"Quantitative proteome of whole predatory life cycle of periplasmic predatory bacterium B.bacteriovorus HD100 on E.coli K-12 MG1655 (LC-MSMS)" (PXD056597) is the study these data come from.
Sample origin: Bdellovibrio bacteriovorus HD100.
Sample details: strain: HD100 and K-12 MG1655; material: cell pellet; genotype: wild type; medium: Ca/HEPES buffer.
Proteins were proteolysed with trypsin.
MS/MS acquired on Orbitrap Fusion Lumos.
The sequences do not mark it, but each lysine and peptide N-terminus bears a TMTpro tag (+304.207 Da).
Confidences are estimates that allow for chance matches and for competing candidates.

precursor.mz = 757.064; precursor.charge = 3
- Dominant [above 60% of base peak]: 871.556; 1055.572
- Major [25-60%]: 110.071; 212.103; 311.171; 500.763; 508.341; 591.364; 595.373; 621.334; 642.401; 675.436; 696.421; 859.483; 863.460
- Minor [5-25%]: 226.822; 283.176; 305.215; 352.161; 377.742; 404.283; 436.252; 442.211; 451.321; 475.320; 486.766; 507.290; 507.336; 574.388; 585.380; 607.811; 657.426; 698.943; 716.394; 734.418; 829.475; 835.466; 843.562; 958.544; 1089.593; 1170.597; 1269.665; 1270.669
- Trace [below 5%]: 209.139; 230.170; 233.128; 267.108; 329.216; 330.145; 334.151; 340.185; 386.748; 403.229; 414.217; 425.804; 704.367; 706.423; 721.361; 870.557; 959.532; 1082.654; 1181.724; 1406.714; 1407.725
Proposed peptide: MANLEHVDPELIAEIDR, probability 0.99
Modifications: only the fixed ones | Intensity explained: 36% | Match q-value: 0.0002 | Stretches of unproven order: P9-E10, I12-E14, I15-R17
Annotated peaks:
ion	m/z
imm. H	110.071
cleaved tag	305.215
int. PEL	340.185
int. HVD	352.161
y3	403.229
b1	436.252
b6 2+	500.763
b2	507.290
b8 2+	607.811
b3	621.334
a4	706.423
y6	716.394
b4	734.418
y7	829.475
a5	835.466
b5	863.460
y9	1055.572
y10	1170.597
y11	1269.665
y11 13C	1270.669
y12	1406.714
y12 13C	1407.725
Apparently also in the isolation window: VAVTPVPNVMVYTSGK, charge 3, m/z 757.44; its peaks: y1 451.321, b2 475.320, y2 508.341, b3 574.388, y3 595.373, b4 675.436, y4 696.421, y5 859.483, b6 871.556, y6 958.544, b8 1082.654, y7 1089.593, b9 1181.724